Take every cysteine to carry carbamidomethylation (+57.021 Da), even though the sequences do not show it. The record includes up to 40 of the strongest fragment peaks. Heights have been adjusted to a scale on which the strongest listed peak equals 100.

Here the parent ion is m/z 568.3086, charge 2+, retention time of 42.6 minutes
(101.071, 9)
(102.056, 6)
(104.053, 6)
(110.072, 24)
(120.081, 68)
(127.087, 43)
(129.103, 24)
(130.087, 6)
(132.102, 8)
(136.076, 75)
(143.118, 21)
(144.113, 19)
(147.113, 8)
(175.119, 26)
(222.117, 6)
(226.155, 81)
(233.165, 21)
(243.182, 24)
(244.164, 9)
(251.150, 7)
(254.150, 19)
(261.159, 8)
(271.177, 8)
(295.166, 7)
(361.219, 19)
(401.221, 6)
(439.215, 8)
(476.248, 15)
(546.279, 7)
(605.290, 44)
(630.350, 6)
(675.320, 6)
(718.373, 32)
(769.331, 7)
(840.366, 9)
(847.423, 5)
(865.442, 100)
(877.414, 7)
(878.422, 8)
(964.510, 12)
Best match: [Carbamyl]-KVFIEDVSR, probability 0.99
PTMs: carbamylation on the N-terminus | Chemical formula: C50H82N14O16 | From protein: Argininosuccinate synthase (ASS1, P00966) | Location: 58-66 | Taxon: Homo sapiens | Stretches of unproven order: V7-S8
Interpreted peaks: 102.056 is imm. E | 120.081 is imm. F | 144.113 is a1+ | 175.119 is y1+ | 233.165 is int FI-CO | 243.182 is a2+ | 254.150 is b2-NH3+ | 261.159 is int FI | 271.177 is b2+ | 361.219 is y3+ | 401.221 is b3-NH3+ | 476.248 is y4+ | 605.290 is y5+ | 718.373 is y6+ | 847.423 is y7-H2O+ | 865.442 is y7+ | 964.510 is y8+

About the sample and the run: This one is from Homo sapiens. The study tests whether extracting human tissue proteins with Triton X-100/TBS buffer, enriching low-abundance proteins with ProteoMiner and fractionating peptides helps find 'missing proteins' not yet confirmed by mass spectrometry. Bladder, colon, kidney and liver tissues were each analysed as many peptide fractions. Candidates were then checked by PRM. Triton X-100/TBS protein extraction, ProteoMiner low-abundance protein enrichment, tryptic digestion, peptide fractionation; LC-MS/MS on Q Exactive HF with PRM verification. Experimental condition: material: liver tissue; method: LC-MS/MS, Q Exactive HF. Proteins were subjected to digestion with trypsin. Note that fragmentation was by HCD.